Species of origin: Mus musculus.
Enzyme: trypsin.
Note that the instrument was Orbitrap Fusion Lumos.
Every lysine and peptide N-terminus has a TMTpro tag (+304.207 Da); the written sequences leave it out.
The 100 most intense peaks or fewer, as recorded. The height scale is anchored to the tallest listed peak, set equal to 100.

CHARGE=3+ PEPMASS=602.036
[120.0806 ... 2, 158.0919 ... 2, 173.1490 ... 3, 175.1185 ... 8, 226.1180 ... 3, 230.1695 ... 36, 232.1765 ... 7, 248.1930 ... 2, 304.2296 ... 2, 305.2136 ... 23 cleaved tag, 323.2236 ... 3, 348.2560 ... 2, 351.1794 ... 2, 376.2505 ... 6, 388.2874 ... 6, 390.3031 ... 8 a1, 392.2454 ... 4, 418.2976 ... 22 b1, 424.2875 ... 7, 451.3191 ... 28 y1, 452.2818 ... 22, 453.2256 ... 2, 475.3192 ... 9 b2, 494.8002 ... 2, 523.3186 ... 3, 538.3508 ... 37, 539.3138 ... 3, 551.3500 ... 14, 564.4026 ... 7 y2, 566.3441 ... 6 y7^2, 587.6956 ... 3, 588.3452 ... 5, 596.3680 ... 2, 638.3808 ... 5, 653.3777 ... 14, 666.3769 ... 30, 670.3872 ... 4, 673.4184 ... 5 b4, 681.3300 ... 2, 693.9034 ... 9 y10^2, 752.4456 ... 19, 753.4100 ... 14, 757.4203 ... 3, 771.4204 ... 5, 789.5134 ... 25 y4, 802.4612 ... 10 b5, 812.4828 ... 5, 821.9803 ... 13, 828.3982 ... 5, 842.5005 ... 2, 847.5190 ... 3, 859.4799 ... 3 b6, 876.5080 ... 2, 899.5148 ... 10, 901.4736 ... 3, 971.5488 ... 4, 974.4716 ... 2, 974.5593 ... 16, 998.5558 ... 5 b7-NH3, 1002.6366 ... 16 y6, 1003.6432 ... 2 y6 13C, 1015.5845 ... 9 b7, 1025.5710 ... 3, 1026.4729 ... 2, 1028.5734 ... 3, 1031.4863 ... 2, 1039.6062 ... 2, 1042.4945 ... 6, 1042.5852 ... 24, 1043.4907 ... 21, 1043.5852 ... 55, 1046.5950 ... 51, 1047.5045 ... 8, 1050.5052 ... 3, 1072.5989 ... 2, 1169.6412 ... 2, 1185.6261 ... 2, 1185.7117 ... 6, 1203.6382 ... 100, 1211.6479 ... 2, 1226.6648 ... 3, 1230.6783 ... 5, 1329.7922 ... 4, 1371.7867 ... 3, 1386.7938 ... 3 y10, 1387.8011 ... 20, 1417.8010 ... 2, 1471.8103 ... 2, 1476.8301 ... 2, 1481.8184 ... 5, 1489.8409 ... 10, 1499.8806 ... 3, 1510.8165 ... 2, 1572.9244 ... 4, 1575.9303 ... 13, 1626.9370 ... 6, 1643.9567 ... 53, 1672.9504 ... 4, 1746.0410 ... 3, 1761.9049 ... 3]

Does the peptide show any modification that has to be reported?
Negative.

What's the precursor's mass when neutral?
Using (m/z − 1.00728) × 3, the mass is 1803.086 Da.

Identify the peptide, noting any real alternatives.
LGPTEGRPQLK, 99%

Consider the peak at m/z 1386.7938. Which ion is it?
That's y10 at m/z 1386.7938, in other words the last 10 residues (GPTEGRPQLK), charge 1+.

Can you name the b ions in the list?
b1, b2, b4, b5, b6 and b7.

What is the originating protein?
Small ribosomal subunit protein uS12m (Mrps12, O35680), residues 49 to 59.